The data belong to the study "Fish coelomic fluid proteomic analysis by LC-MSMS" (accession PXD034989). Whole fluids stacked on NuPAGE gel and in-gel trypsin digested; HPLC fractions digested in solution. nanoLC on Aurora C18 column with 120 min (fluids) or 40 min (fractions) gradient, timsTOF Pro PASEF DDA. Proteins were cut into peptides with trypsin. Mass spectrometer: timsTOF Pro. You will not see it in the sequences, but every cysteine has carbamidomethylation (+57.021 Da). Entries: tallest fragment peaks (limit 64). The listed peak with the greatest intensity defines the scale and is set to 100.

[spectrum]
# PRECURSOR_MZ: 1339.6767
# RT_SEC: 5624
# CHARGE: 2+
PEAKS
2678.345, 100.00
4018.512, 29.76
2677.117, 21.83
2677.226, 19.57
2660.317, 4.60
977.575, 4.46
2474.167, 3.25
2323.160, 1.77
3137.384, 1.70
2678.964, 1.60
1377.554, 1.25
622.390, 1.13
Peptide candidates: {"QNIPIGLLQPAPAVFYDYYEPNR": "60%"}
Measured neutral mass: 2677.339 Da
Assignments:
| m/z | ion |
|---|---|
| 2323.16 | y20 |
| 977.58 | b9 |
| 2678.35 | p |